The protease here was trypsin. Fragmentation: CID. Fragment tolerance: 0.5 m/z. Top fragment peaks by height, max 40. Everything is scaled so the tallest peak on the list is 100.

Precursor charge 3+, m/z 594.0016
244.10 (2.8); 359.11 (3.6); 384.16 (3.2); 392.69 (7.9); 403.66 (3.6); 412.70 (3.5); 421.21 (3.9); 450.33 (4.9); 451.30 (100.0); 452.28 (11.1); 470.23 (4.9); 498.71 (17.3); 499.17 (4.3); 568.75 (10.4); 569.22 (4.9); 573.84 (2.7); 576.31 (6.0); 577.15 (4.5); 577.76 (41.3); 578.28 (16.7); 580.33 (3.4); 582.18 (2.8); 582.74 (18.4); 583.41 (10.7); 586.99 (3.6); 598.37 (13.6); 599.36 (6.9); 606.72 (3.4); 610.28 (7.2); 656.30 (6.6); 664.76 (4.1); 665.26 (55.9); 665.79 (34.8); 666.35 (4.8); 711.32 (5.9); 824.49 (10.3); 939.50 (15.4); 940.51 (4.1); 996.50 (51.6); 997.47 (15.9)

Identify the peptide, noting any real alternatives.
1. [TMTpro]-SAFTLDGWFK[TMTpro] 99%

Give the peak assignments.
y3++ (392.69) | b5++ (412.70) | y4++ (421.21) | y1 (451.30) | y1 isotope (452.28) | b7++ (498.71) | y2-H2O (580.33) | b8-H2O++ (582.74) | y2 (598.37) | y2 isotope (599.36) | b3 (610.28) | b9-H2O++ (656.30) | b9++ (665.26) | b4 (711.32) | b5 (824.49) | b6 (939.50) | b6 isotope (940.51) | b7 (996.50) | b7 isotope (997.47)

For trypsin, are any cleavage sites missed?
None were missed.

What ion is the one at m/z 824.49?
m/z 824.49 is assigned as b5, that is, the first 5 residues (SAFTL), charge 1+.